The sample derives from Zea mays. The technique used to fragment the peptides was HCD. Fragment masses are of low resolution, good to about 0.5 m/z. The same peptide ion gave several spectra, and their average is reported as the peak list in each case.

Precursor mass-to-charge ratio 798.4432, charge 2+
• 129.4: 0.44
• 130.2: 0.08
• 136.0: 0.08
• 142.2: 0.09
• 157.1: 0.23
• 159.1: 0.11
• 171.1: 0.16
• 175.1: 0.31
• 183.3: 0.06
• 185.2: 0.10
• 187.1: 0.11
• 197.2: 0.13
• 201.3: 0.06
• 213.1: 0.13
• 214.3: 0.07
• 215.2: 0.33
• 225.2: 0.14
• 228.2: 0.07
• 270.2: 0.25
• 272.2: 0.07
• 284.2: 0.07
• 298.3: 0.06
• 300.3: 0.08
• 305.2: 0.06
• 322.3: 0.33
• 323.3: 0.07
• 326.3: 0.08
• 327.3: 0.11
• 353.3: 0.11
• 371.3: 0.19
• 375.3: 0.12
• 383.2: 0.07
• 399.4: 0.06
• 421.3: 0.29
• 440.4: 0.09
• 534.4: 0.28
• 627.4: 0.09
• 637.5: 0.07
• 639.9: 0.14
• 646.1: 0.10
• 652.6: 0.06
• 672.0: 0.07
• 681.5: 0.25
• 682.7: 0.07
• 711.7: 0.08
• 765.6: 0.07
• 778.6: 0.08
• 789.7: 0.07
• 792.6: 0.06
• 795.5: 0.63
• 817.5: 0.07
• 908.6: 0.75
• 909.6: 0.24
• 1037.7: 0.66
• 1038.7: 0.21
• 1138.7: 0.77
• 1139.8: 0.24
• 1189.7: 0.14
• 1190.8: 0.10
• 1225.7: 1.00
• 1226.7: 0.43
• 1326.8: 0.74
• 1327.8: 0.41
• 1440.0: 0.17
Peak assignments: 175.1 [y1]; 322.3 [y2]; 421.3 [y3]; 534.4 [y4]; 681.5 [y5]; 795.5 [y6]; 908.6 [y7]; 1037.7 [y8]; 1138.7 [y9]; 1225.7 [y10]; 1326.8 [y11]; 1440.0 [y12]; 157.1 [b2]; 270.2 [b3]; 371.3 [b4]; 305.2 [y2-17]; 778.6 [y6-17]; 353.3 [b4-18]; 440.4 [b5-18]; 789.7 [parent-18(2+)]; 682.7 [y5+i]; 909.6 [y7+i]; 1038.7 [y8+i]; 1139.8 [y9+i]; 1226.7 [y10+i]; 1327.8 [y11+i]
Match: GVLTSTELNFLVFR [99%]
Mods: none; Elemental formula: C74H118N18O21; Theoretical neutral mass: 1594.8719 Da; Matched intensity: 69%; Cleavages seen: 12 of 13